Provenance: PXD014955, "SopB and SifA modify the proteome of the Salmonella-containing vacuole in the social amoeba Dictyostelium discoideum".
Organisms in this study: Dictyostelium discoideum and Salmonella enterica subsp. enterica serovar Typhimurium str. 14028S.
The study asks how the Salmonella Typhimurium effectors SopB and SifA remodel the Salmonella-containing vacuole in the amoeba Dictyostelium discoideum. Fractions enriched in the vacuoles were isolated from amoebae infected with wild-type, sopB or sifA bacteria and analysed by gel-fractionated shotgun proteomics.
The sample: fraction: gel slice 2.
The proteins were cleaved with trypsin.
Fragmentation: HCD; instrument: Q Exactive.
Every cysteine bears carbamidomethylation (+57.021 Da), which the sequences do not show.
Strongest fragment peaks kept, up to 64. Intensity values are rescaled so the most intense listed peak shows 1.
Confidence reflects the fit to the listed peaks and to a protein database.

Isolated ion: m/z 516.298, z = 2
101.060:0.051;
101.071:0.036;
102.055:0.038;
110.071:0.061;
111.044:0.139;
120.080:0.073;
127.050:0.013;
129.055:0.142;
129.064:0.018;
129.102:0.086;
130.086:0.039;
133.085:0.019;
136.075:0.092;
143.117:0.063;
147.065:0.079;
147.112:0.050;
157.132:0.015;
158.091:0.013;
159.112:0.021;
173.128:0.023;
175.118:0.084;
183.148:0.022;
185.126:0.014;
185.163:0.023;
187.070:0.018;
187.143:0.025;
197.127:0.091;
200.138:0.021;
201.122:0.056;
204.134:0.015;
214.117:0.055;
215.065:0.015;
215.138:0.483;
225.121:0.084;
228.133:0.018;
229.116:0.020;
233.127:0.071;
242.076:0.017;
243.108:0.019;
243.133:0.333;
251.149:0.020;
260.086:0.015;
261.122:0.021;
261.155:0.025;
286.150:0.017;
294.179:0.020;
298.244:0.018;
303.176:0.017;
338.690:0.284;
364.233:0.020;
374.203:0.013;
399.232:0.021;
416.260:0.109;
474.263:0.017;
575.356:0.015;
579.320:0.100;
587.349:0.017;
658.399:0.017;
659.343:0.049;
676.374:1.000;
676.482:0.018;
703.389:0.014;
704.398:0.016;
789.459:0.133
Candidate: EIIPYLQR, 0.99
Modifications: none; Formula: C48H78N12O13; Calculated monoisotopic mass: 1030.5811 Da; Matched intensity: 66%; Bond coverage: 6 of 7; Measured neutral mass: 1030.581 Da; Residues the ladder does not order: E1-I2
Assigned peaks:
ion	m/z
imm Q	101.071
a1	102.055
imm Y	136.075
y1-NH3	158.091
y1	175.118
a2	215.138
b2-H2O	225.121
internal PY-CO	233.127
b2	243.133
internal PY	261.122
y2-NH3	286.150
y2	303.176
y5^2	338.690
internal IPY	374.203
y3-NH3	399.232
y3	416.260
y4	579.320
y5-NH3	659.343
y5	676.374
y6	789.459